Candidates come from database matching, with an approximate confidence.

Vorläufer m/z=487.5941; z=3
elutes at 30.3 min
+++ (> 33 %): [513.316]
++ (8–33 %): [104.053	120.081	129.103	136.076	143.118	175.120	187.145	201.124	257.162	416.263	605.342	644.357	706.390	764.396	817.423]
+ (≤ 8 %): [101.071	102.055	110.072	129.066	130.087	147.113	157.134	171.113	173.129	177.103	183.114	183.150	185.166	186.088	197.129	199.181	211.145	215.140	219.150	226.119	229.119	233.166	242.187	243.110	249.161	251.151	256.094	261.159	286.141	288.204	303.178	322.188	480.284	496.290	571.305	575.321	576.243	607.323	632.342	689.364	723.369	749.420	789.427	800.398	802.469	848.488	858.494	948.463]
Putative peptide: KIGFEGGQMPLQR [0.95]
Molecular formula: C64H105N19O18S
Bonds covered: 9 of 12
Residues whose order the peaks leave open: K1-I2, G3-E5
Fragment annotation: [(101.071, "imm(Q)"), (102.055, "imm(E)"), (104.053, "imm(M)"), (120.081, "imm(F)"), (143.118, "int IG-CO"), (171.113, "int IG"), (175.120, "y1"), (183.150, "int PL-CO"), (186.088, "int GQ"), (211.145, "int PL"), (242.187, "b2"), (243.110, "int GGQ"), (257.162, "y4^2"), (303.178, "y2"), (416.263, "y3"), (496.290, "y4-NH3"), (513.316, "y4"), (575.321, "b5"), (632.342, "b6"), (644.357, "y5"), (689.364, "b7"), (789.427, "a8"), (800.398, "b8-NH3"), (817.423, "b8"), (948.463, "b9")]

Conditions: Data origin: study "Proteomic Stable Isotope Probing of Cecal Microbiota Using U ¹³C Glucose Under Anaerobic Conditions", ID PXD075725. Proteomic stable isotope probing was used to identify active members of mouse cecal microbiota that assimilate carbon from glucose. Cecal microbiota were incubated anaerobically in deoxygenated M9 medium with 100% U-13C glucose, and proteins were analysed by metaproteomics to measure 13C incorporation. The sample: organism: mouse cecal microbiota; treatment: 100% U-13C glucose labelling; medium: deoxygenated M9 medium with 0.3 g/L sodium thioglycolate; setting: anaerobic incubation. Enzyme used for proteolysis: trypsin. Run on Orbitrap Fusion Lumos, fragmented with HCD.